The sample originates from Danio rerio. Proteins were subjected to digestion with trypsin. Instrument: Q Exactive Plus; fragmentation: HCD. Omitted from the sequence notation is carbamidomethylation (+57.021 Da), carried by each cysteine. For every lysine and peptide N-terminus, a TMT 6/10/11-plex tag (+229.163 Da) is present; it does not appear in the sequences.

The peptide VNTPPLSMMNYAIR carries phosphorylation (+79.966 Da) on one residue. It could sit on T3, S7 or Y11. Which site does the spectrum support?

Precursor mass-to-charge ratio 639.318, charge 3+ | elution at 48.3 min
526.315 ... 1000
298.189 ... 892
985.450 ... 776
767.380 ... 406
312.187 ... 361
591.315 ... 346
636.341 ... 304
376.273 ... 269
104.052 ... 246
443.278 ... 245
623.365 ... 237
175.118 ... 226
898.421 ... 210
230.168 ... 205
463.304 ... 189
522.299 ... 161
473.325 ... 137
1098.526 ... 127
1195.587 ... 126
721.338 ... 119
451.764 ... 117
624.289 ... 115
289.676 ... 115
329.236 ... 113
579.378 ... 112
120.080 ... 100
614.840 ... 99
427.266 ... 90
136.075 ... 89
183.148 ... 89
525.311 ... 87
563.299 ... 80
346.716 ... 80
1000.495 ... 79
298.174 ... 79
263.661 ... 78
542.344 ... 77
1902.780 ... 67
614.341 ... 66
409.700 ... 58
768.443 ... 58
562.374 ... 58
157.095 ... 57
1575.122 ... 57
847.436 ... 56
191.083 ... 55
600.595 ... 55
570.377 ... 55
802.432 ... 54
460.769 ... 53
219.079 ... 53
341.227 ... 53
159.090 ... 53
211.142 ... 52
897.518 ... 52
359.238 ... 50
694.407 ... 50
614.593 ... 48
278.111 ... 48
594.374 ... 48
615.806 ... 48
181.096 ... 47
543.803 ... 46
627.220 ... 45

The peptide is VNT[+79.9663]PPLSMMNYAIR, with the modification on T3. There is a fit between y(8) at 985.450, y(9) at 1098.526 and y(10) at 1195.587 and T3, and none between y(8) at 985.450, y(9) at 1098.526 and y(10) at 1195.587 and S7. For y(5) at 636.341, y(6) at 767.380 and y(8) at 985.450, T3 gives a match and placement on Y11 gives none.

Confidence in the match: almost certain
Peak annotations: 104.05 imm(M) | 136.08 imm(Y) | 175.12 y(1) | 183.15 int. PL-28 | 191.08 int. SM-28 | 211.14 int. PL | 219.08 int. SM | 230.17 intact tag | 278.11 int. NY | 298.17 int. PLS | 329.24 b(1) | 341.23 y(3)-18 | 359.24 y(3) | 443.28 b(2) | 522.30 y(4) | 526.32 b(3)-98 | 623.37 b(4)-98 | 624.29 b(3) | 636.34 y(5) | 721.34 b(4) | 767.38 y(6) | 898.42 y(7) | 985.45 y(8) | 1000.50 b(7)-18 | 1098.53 y(9) | 1195.59 y(10)